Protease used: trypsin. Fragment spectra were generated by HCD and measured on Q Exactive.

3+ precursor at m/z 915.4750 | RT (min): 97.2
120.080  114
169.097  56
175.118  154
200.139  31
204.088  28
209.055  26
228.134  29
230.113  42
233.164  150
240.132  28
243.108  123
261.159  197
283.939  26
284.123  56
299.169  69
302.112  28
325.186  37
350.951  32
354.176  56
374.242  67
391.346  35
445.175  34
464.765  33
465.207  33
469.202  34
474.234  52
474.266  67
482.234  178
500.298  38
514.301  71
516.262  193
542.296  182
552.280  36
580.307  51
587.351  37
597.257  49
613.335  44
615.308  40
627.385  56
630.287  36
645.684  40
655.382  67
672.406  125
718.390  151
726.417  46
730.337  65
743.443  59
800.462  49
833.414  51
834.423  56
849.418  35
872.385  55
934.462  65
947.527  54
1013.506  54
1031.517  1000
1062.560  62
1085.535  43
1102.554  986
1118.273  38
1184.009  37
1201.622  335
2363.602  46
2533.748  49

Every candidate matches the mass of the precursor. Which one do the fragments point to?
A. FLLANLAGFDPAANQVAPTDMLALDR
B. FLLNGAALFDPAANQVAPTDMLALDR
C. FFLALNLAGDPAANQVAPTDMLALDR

Candidate A. b and y ions with a match: 17 for A, 15 for B and 12 for C.

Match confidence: 0.99
Peak annotations: 120.080 = F immonium | 169.097 = PA internal | 175.118 = y1 | 200.139 = NL-CO internal | 228.134 = NL internal | 233.164 = a2 | 240.132 = PAA internal | 243.108 = NQ internal | 261.159 = b2 | 284.123 = DPA internal | 299.169 = LAN internal | 354.176 = PAAN internal | 374.242 = b3 | 445.175 = PTDM internal | 474.266 = y4 | 482.234 = PAANQ internal | 516.262 = y9^2 | 542.296 = b5-NH3 | 587.351 = y5 | 655.382 = b6-NH3 | 672.406 = b6 | 718.390 = y6 | 726.417 = b7-NH3 | 743.443 = b7 | 800.462 = b8 | 833.414 = y7 | 934.462 = y8 | 947.527 = b9 | 1013.506 = y9-H2O | 1031.517 = y9 | 1062.560 = b10 | 1085.535 = y10-NH3 | 1102.554 = y10 | 1201.622 = y11